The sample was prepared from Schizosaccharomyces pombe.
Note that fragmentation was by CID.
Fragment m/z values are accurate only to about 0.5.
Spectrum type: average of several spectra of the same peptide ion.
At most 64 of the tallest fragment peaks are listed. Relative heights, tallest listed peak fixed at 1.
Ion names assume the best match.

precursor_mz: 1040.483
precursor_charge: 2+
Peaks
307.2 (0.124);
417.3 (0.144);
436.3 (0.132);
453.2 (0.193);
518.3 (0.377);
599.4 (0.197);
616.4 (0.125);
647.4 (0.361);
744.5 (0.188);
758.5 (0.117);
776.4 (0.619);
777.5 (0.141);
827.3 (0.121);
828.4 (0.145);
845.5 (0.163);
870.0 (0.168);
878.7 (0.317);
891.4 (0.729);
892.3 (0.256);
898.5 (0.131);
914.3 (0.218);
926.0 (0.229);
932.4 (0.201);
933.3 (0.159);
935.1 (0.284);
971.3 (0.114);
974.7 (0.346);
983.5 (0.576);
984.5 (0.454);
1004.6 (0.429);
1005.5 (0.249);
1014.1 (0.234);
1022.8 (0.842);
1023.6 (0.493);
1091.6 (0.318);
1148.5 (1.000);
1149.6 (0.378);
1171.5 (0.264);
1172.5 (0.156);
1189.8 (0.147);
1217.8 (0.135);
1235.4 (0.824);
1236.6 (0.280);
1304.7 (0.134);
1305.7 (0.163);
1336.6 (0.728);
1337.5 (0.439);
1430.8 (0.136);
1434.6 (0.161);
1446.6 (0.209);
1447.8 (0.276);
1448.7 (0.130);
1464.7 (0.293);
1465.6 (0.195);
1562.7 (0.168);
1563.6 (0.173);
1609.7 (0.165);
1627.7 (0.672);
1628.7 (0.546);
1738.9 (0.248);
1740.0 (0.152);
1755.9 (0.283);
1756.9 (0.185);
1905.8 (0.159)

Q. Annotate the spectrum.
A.
| m/z | ion |
|---|---|
| 307.2 | b3-H2O |
| 417.3 | y3 |
| 436.3 | b4-NH3 |
| 453.2 | b4 |
| 518.3 | y4 |
| 599.4 | b5-NH3 |
| 616.4 | b5 |
| 647.4 | y5 |
| 744.5 | b6 |
| 758.5 | y6-H2O |
| 776.4 | y6 |
| 777.5 | y6 13C |
| 827.3 | b7-H2O |
| 828.4 | b7-NH3 |
| 845.5 | b7 |
| 878.7 | y15^2+ |
| 891.4 | y7 |
| 892.3 | y7 13C |
| 914.3 | b8-H2O |
| 926.0 | y16-H2O^2+ |
| 932.4 | b8 |
| 935.1 | y16^2+ |
| 983.5 | y17^2+ |
| 1004.6 | y8 |
| 1005.5 | y8 13C |
| 1091.6 | y9 |
| 1148.5 | y10 |
| 1149.6 | y10 13C |
| 1171.5 | b11-H2O |
| 1172.5 | b11-H2O 13C |
| 1189.8 | b11 |
| 1235.4 | y11 |
| 1236.6 | y11 13C |
| 1304.7 | b12 |
| 1336.6 | y12 |
| 1337.5 | y12 13C |
| 1446.6 | y13-H2O |
| 1464.7 | y13 |
| 1465.6 | y13 13C |
| 1562.7 | b14 |
| 1563.6 | b14 13C |
| 1609.7 | y14-H2O |
| 1627.7 | y14 |
| 1628.7 | y14 13C |
| 1755.9 | y15 |
| 1756.9 | y15 13C |
| 1905.8 | b17 |

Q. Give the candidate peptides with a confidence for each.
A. NPLQYQTSGSLDEETNQR
Confidence in the match: 0.99
Runners-up: none close

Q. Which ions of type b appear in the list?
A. b4, b5, b6, b7, b8, b11, b12, b14 and b17.

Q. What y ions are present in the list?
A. y3, y4, y5, y6, y7, y8, y9, y10, y11, y12, y13, y14, y15, y16 and y17.